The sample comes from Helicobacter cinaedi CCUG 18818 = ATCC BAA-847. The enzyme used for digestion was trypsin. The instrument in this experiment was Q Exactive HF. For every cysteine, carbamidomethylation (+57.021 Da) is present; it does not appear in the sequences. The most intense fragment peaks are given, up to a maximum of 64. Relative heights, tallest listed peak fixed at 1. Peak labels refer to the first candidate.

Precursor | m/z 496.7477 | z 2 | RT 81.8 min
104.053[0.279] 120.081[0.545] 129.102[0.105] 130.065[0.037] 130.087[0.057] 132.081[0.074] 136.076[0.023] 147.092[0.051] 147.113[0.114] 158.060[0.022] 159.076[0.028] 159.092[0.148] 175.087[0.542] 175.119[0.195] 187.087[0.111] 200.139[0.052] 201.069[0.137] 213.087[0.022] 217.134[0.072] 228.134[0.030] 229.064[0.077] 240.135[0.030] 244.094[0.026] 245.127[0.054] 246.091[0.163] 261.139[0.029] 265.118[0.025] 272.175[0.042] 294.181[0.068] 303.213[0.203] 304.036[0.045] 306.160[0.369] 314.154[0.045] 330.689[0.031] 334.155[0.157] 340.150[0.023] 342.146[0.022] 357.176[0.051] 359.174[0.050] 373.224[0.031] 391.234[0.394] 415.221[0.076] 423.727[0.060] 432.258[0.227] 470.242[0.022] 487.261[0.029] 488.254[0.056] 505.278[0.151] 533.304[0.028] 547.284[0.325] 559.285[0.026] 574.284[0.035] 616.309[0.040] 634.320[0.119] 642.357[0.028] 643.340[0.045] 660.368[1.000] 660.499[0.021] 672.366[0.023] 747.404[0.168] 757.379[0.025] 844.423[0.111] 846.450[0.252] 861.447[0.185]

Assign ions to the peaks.
147.11 y1, 294.18 y2, 391.23 y3, 505.28 y4, 634.32 y5, 747.40 y6, 861.45 y7, 246.09 b2, 359.17 b3, 129.10 y1-18, 130.09 y1-17, 373.22 y3-18, 488.25 y4-17, 616.31 y5-18, 844.42 y7-17, 229.06 b2-17, 342.15 b3-17, 357.18 int NLE, 104.05 immonium M, 120.08 immonium F

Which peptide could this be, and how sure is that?
MNLENPFK
Reliability: confident

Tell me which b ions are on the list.
b2 and b3.